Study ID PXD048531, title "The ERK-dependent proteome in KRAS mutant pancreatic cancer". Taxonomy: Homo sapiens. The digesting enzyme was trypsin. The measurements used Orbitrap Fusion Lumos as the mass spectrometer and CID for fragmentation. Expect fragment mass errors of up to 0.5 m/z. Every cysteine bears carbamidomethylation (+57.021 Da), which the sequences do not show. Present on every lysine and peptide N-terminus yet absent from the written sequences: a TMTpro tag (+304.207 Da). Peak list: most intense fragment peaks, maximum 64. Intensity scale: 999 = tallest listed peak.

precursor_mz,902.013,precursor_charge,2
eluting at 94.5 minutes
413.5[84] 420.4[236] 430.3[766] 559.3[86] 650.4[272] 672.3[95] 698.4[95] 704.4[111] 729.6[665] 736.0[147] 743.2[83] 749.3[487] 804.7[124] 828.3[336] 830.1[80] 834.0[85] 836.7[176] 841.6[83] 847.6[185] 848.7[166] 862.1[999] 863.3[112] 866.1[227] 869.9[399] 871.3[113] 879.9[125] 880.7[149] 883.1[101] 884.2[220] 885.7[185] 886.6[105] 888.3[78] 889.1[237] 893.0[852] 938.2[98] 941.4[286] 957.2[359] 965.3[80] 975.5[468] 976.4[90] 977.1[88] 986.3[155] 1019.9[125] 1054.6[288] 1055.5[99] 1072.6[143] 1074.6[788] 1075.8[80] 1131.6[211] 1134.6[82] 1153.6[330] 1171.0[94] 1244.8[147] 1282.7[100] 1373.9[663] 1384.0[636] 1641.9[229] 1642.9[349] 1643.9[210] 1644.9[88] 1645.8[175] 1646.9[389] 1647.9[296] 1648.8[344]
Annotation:
420.4 → b1
430.3 → y4
559.3 → y5
650.4 → b3
672.3 → y6
729.6 → y7
749.3 → b4
828.3 → y8
893.0 → p-H2O++
941.4 → y9
975.5 → b6
976.4 → b6 M+1
1054.6 → y10
1055.5 → y10 M+1
1074.6 → b7
1075.8 → b7 M+1
1131.6 → b8
1153.6 → y11
1244.8 → b9
1282.7 → y12
1373.9 → b10
1384.0 → y13
Leading candidate: DTEVLLVGLEPGTR
Certainty: very high, 99%
Runners-up: none
Modified residues: only the fixed ones | Bonds covered: 10 of 13 | Protein match: Receptor-type tyrosine-protein phosphatase eta (PTPRJ, Q12913) | Species: Homo sapiens | Precursor neutral mass: 1802.011 Da | Stretches of unproven order: P11-R14